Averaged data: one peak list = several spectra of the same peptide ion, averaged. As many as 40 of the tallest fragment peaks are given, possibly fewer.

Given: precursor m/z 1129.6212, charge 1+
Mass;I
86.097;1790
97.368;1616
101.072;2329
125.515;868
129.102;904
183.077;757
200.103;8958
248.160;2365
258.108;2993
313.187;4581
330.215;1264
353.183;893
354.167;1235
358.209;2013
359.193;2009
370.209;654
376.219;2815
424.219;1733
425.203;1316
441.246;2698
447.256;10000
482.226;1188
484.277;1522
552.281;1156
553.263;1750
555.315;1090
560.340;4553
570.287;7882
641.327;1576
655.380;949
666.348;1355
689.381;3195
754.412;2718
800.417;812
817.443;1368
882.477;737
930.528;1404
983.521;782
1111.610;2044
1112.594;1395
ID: AQLQEIAQTK (confident)
Modified residues: none; Chemical formula: C48H84N14O17; Species: Escherichia coli; Order taken from the database: A1-Q2
Annotation: 248.160 y2 +TK, 376.219 y3 +Q, 447.256 y4 +A, 560.340 y5 +I, 689.381 y6 +E, 817.443 y7 +Q, 930.528 y8 +L, 200.103 b2 +AQ, 313.187 b3 +L, 441.246 b4 +Q, 570.287 b5 +E, 754.412 b7 +IA, 983.521 b9 +QT, 129.102 y1-H2O, 358.209 y3-H2O, 800.417 y7-NH3, 552.281 b5-H2O, 553.263 b5-NH3, 666.348 b6-NH3, 1111.610 precursor-H2O, 1112.594 precursor-NH3, 258.108 int(QE), 370.209 int(QLQ), 484.277 int(LQEI), 86.097 imm(L/I), 101.072 imm(Q)

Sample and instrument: The sample was obtained from Escherichia coli. The method of fragmentation was HCD.